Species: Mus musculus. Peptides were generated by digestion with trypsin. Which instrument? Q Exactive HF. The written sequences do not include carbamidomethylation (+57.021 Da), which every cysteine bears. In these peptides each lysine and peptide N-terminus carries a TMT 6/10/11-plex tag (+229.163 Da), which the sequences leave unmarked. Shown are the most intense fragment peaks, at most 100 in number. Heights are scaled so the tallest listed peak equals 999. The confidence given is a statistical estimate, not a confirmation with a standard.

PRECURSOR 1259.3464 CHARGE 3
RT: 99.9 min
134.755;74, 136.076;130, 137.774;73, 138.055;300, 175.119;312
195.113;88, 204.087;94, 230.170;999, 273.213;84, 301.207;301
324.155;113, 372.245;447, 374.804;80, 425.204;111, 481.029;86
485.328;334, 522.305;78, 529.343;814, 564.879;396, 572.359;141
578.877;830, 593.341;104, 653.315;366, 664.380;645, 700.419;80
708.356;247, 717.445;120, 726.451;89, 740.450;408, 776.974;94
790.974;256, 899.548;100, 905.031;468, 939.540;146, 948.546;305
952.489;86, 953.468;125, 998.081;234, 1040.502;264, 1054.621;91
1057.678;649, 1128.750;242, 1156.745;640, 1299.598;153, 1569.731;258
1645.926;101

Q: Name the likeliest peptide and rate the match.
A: AALSAGKVPPETIDSVIVGNVMQSSSDAAYLAR
Estimated confidence: 99%

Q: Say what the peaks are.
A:
175.119: y1
522.305: y4
593.341: y5
664.380: y6
953.468: y9
1040.502: y10
1299.598: y12
1569.731: y15
301.207: b1
372.245: b2
485.328: b3
572.359: b4
700.419: b6
1057.678: b7
529.343: b7²⁺
1156.745: b8
578.877: b8²⁺
740.450: b11²⁺
790.974: b12²⁺
905.031: b14²⁺
948.546: b15²⁺
998.081: b16²⁺
1054.621: b17²⁺
939.540: b15-H2O²⁺
273.213: a1
1128.750: a8
195.113: internal PP
324.155: internal PPE
425.204: internal PPET
653.315: internal PPETID
136.076: Y immonium
230.170: cleaved tag

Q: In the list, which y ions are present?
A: y1, y4, y5, y6, y9, y10, y12 and y15.

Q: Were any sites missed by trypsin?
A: 1; cleavage was missed after K7.

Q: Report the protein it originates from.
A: 3-ketoacyl-CoA thiolase, mitochondrial (Acaa2, Q8BWT1), residues 39 to 71.